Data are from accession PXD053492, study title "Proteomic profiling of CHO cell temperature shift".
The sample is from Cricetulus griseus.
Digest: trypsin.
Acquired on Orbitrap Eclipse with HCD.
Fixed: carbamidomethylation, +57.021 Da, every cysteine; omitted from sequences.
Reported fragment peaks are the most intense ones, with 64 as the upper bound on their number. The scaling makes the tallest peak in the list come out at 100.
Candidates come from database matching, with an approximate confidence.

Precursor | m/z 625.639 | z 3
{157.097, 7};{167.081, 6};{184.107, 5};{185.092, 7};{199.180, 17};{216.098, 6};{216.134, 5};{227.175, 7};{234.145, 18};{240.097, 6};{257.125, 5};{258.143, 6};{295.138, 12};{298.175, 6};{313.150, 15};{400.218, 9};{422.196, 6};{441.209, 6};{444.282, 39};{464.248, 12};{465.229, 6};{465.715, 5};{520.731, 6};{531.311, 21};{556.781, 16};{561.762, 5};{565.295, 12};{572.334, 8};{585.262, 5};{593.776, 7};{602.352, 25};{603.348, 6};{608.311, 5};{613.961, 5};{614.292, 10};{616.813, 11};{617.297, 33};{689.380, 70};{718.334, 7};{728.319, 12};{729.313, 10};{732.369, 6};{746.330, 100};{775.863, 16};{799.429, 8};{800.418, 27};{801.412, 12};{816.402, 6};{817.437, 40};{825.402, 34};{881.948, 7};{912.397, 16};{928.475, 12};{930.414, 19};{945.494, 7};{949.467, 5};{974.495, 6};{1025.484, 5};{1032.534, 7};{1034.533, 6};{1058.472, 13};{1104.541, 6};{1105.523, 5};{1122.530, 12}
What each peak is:
mz,ion
234.145,y2 +SK
444.282,y4 +PL
531.311,y5 +S
602.352,y6 +A
689.380,y7 +S
817.437,y8 +Q
945.494,y9 +Q
1032.534,y10 +S
565.295,y11++ +P
617.297,b6
746.330,b7 +E
422.196,b8++ +P
930.414,b9 +S
465.715,b9++
1058.472,b10 +Q
593.776,b11++ +Q
216.134,y2-H2O
799.429,y8-H2O
800.418,y8-NH3
400.218,y8-H2O++
928.475,y9-NH3
464.248,y9-H2O++
556.781,y11-NH3++
728.319,b7-H2O
729.313,b7-NH3
912.397,b9-H2O
520.731,b10-H2O++
585.262,b11-NH3++
718.334,a7
157.097,int. PS-CO
167.081,int. PS-H2O
185.092,int. PS
216.098,int. SQ
257.125,int. QQ
295.138,int. PSQ-H2O
298.175,int. SPL
313.150,int. PSQ
441.209,int. PSQQ
Top candidate: KANSSEEPSQQSASPLSK (99%)
Modified residues: none
Elemental formula: C76H127N23O32
Monoisotopic mass: 1873.9017 Da
Bond coverage: 10 of 17
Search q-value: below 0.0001
Protein match: PDZ and LIM domain 5 (Pdlim5, A0A8C2N3Z8)
Location: 305-322
Species: Cricetulus griseus
Precursor neutral mass: 1873.895 Da
Order not shown by the fragments: K1-E6, P15-L16, S17-K18